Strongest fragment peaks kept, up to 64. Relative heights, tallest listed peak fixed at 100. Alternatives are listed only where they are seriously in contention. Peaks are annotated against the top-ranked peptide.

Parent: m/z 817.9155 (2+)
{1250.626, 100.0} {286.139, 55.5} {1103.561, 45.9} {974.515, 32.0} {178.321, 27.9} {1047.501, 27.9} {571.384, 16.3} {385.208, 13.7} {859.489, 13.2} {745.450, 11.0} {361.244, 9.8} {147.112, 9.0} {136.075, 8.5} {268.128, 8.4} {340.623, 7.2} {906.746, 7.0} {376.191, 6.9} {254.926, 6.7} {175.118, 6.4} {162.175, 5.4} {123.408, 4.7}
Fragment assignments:
1250.626 → y11
286.139 → b3
1103.561 → y10
974.515 → y9
571.384 → y5
385.208 → b4
859.489 → y8
745.450 → y7
361.244 → y3
147.112 → y1
268.128 → b3-H2O
Best candidate: GDLVFEDNSSPITIK 0.99
Monoisotopic mass: 1633.8199 Da | Matched intensity: 74% | Bond coverage: 9 of 14 | Measured neutral mass: 1633.816 Da | Residues the ladder does not order: G1-L3, P11-I12, T13-I14

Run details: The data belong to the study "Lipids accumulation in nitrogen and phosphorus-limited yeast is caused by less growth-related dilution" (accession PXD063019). Species in the dataset: Yarrowia lipolytica and Rhodotorula toruloides. Sample conditions: strain: IFO0880; material: cells; method: label-free data-dependent acquisition, Orbitrap Fusion Lumos. Digested with trypsin. Fragmentation by HCD.